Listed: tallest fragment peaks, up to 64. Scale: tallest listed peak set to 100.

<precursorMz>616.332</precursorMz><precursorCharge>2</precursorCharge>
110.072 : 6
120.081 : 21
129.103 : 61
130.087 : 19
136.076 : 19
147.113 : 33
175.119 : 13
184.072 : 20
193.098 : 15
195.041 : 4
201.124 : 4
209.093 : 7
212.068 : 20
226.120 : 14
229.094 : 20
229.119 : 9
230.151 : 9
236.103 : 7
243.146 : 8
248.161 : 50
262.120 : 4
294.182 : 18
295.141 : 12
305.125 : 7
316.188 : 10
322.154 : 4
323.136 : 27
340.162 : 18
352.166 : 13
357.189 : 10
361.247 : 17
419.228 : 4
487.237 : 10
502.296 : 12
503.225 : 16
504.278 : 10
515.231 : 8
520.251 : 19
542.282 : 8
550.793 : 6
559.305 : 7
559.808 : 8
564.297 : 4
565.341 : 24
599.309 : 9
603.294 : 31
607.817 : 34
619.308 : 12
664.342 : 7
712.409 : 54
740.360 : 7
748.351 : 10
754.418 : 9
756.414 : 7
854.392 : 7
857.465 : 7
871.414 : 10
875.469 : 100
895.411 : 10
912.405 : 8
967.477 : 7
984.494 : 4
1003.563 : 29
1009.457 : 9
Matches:
- NNKYFGFITK, near certain
Molecular formula: C59H86N14O15 | Theoretical neutral mass: 1230.6397 Da | Intensity explained: 66% | Bond coverage: 8 of 9 | Taxon: Homo sapiens | Order not shown by the fragments: G6-F7
Explained peaks:
120.08: imm. F
129.10: y1-H2O
130.09: y1-NH3
136.08: imm. Y
147.11: y1
212.07: b2-NH3
229.09: b2
230.15: y2-H2O
243.15: internal NK
248.16: y2
340.16: b3-NH3
352.17: internal FGF
357.19: b3
361.25: y3
419.23: internal GFIT
503.23: b4-NH3
515.23: internal YFGF
520.25: b4
550.79: y9-NH3++
559.31: y9++
559.81: y9++ iso1
565.34: y5
607.82: p-NH3++
712.41: y6
854.39: b7-NH3
857.47: y7-H2O
871.41: b7
875.47: y7
967.48: b8-NH3
984.49: b8
1003.56: y8

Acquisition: Sample from Homo sapiens. Peptides were generated by digestion with trypsin. Fragmentation technique: HCD.